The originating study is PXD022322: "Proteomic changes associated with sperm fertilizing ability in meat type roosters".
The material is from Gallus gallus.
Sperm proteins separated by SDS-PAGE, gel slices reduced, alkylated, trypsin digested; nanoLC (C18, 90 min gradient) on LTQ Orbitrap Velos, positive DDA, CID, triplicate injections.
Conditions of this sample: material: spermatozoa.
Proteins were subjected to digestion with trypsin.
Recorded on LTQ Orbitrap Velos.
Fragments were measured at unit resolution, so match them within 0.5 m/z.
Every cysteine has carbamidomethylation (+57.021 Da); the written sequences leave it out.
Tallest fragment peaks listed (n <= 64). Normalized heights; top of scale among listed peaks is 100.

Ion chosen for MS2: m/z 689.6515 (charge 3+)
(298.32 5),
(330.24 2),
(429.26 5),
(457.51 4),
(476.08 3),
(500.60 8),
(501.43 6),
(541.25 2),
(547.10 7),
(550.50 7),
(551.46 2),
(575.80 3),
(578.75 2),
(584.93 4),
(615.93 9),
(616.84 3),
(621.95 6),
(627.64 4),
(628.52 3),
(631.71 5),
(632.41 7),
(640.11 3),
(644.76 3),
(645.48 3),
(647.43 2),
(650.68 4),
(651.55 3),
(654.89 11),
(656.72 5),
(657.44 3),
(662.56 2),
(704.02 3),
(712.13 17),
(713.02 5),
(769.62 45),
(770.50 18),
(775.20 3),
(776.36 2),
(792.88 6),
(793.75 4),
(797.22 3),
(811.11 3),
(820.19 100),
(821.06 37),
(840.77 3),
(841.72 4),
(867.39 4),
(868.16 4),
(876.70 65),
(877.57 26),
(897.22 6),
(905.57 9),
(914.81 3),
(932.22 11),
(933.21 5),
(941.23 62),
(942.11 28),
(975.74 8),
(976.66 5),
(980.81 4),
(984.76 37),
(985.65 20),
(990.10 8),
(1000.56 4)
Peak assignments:
ion	m/z
y9	1000.56
y12++ +CYV	712.13
y13++ +D	769.62
y14++ +T	820.19
y15++ +L	876.70
y16++ +E	941.23
y17++ +S	984.76
b4	429.26
y16-H2O++	932.22
Rank 1: VSELTDCYVSGWGHMGLR, almost certain
Mods: only the fixed ones | Calculated monoisotopic mass: 2065.9350 Da | Observed mass: 2065.933 Da | Order not fixed by the main ion series: C7-V9, S10-R18